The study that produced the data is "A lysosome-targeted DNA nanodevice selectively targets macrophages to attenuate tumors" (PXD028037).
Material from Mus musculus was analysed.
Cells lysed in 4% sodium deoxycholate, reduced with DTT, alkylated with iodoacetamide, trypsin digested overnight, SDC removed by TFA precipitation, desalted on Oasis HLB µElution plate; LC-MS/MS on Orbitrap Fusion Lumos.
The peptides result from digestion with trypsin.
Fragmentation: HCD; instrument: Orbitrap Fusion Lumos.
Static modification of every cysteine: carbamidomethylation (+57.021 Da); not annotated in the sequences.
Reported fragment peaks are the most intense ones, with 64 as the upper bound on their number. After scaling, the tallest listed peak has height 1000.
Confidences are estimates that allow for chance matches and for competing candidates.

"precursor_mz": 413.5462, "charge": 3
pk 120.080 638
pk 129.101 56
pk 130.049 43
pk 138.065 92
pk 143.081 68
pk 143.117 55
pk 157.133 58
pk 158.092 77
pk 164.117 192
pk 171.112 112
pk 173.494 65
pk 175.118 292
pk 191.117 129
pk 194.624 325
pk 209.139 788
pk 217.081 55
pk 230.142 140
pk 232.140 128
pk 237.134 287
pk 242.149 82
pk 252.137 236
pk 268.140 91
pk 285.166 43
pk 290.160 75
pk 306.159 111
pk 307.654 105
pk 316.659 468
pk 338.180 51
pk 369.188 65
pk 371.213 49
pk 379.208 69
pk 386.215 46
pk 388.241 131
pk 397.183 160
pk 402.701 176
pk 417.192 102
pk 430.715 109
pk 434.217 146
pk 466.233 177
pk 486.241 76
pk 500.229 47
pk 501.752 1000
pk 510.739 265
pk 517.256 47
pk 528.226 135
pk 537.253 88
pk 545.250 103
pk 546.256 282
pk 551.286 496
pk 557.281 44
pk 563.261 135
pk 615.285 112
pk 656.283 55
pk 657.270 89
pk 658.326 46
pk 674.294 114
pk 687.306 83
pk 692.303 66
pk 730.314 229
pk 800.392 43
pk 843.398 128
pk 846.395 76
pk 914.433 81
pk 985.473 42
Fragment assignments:
m/z 175.118: y1
m/z 232.140: y2
m/z 388.241: y3
m/z 194.624: y3++
m/z 252.137: y4++
m/z 316.659: y5++
m/z 430.715: y7++
m/z 466.233: y8++
m/z 501.752: y9++
m/z 551.286: y10++
m/z 237.134: b2
m/z 379.208: b4
m/z 158.092: y1-NH3
m/z 371.213: y3-NH3
m/z 486.241: y4-NH3
m/z 615.285: y5-NH3
m/z 307.654: y5-H2O++
m/z 730.314: y6-NH3
m/z 843.398: y7-NH3
m/z 914.433: y8-NH3
m/z 985.473: y9-NH3
m/z 290.160: b3-H2O
m/z 417.192: b8-H2O++
m/z 209.139: a2
m/z 143.081: internal-AA
m/z 143.117: internal-VA-CO
m/z 171.112: internal-VA
m/z 242.149: internal-VAA
Putative IDs: {"HVAALDEDRGR": 0.99}
Modified residues: none | Calculated mass: 1237.6163 Da | Mass error: +0.3 ppm | Explained intensity: 59% | Cleavages seen: 9 of 10 | Protein match: Hexokinase-3 (Hk3, Q3TRM8) | Residues: 255-265 | Organism: Mus musculus | Observed mass: 1237.617 Da | Order not shown by the fragments: L5-D6
Probable co-eluting peptide: QREMEEQMR/3 at m/z 412.85, with b2 285.166, y2 306.159, y3 434.217, b4 545.250, y4 563.261, b5 674.294, y5 692.303